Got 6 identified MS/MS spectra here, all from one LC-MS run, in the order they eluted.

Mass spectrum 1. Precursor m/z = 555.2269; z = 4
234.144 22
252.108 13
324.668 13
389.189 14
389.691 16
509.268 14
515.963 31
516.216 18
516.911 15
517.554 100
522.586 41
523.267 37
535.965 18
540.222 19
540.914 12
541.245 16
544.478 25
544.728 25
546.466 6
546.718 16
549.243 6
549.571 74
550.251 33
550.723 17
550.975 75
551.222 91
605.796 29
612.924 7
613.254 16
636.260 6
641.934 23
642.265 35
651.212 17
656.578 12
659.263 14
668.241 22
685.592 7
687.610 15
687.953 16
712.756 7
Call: [Carbamyl]-NHSGNDERDEEDEERESK, very likely
Annotation: 517.554 (y12^3+), 551.222 (parent-17^4+ 13C), 550.975 (parent-17^4+), 642.265 (y16^3+ 13C), 515.963 (y17^4+), 641.934 (y16^3+), 234.144 (y2), 668.241 (b6), 516.216 (y17^4+ 13C), 651.212 (b6-17), 550.723 (parent-18^4+), 687.610 (y17^3+), 389.189 (y6^2+), 324.668 (y5^2+), 612.924 (y15^3+), 712.756 (b12-17^2+)

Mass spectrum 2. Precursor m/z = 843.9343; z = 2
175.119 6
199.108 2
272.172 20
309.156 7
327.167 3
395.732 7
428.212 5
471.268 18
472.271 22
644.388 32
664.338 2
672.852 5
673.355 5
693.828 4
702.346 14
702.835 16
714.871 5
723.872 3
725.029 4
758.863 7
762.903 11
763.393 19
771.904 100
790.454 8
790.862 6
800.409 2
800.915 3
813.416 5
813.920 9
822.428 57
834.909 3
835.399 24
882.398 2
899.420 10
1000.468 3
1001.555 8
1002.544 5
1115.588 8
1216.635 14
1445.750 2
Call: [Carbamyl]-TPTQTNGSNVPFKPR, near certain
Annotation: 771.904 (y14^2+), 644.388 (y5), 272.172 (y2), 763.393 (y14-17^2+), 1216.635 (y11), 762.903 (y14-18^2+), 1001.555 (y9), 1115.588 (y10), 309.156 (int(PTQ-18)), 175.119 (y1), 428.212 (int(PTQT)), 673.355 (y12^2+ 13C), 672.852 (y12^2+), 714.871 (y13-17^2+), 327.167 (int(PTQ)), 664.338 (y12-17^2+), 199.108 (int(PT)), 1445.750 (y13)

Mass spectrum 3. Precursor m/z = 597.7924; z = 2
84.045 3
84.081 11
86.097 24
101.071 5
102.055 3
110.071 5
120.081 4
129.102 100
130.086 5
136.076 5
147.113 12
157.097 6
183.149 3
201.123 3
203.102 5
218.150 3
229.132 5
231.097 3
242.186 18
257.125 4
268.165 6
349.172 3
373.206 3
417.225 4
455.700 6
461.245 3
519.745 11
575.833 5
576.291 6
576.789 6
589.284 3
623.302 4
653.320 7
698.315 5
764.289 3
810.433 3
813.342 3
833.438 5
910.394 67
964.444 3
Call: [Carbamyl]-LKPDYWSDK, near certain
Annotation: 129.102 (a1), 910.394 (y7), 86.097 (imm. L/I), 147.113 (y1), 84.081 (imm. K-17), 519.745 (y8^2+), 455.700 (y7^2+), 268.165 (b2-17), 157.097 (b1), 698.315 (y5), 136.076 (imm. Y), 130.086 (y1-17), 813.342 (y6), 589.284 (parent-17^2+), 349.172 (y3), 764.289 (int(PDYWSD))

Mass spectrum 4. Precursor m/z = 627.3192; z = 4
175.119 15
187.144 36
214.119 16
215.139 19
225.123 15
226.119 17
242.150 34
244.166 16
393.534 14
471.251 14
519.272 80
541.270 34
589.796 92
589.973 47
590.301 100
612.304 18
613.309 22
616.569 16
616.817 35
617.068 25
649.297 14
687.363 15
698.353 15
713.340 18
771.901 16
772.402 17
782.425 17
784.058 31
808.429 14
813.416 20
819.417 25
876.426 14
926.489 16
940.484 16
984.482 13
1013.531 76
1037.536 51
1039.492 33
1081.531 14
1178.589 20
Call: [Carbamyl]-LGLNQHYPSFKPPPFQYHHR, very likely
Annotation: 590.301 (y9^2+ 13C), 589.796 (y9^2+), 541.270 (y8^2+), 784.058 (y19^3+), 819.417 (y13^2+), 1178.589 (y9), 612.304 (y4), 214.119 (b2), 175.119 (y1), 225.123 (y3^2+), 1081.531 (y8), 393.534 (y9^3+), 984.482 (y7)

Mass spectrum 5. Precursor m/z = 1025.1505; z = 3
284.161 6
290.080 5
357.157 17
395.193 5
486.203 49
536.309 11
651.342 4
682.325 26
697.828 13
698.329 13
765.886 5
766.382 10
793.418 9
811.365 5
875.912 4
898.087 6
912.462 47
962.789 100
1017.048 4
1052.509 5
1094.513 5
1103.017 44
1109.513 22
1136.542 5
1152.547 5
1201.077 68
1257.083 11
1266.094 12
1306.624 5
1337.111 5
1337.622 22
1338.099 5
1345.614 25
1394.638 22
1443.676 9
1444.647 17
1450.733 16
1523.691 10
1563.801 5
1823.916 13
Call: SVPVC[Carbamidomethyl]EPVPEIDNIEPSSNKDDDFLEK via the M+1 peak, very likely
Annotation: 962.789 (y25^3+), 1201.077 (y21^2+), 486.203 (int(PVC[Carbamidomethyl]E)), 1103.017 (y19^2+), 682.325 (int(PVC[Carbamidomethyl]EPV)), 1345.614 (y23^2+), 1394.638 (y12), 1337.622 (y23-17^2+ 13C), 357.157 (int(PVC[Carbamidomethyl])), 698.329 (y12^2+ 13C), 697.828 (y12^2+), 1257.083 (y22-17^2+), 536.309 (y4), 1523.691 (y13), 1443.676 (y25^2+), 284.161 (b3), 1152.547 (y20^2+), 1094.513 (b10), 1337.111 (y23-17^2+), 651.342 (y5), 875.912 (y15^2+)

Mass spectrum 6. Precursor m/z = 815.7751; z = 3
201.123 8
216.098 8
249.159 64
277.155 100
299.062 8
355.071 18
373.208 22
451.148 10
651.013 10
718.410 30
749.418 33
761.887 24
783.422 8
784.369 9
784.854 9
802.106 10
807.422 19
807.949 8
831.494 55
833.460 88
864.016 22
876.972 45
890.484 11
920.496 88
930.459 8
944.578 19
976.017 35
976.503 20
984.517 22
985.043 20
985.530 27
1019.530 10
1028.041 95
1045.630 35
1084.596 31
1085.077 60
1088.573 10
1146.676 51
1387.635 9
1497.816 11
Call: YLLSQSSPAPLTAAEEELRQIK via the M+1 peak, very likely
Annotation: 277.155 (b2), 1028.041 (y19^2+), 833.460 (y15^2+), 920.496 (y17^2+), 249.159 (a2), 876.972 (y16^2+), 976.017 (y18-17^2+), 749.418 (y13^2+), 1084.596 (y20^2+), 984.517 (y18^2+), 1497.816 (y13), 1019.530 (y19-17^2+), 930.459 (b9-17), 216.098 (int(SQ)), 201.123 (int(LS))

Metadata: Sample from Homo sapiens. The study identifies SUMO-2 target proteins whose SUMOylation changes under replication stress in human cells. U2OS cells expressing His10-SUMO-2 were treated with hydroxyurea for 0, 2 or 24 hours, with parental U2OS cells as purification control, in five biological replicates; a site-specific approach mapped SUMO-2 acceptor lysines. The sample: strain: U2OS; treatment: untreated; time: 0 h; extract: His10-SUMO-2 conjugate purification (denaturing). Digestion enzyme: trypsin. The experiment used HCD for fragmentation.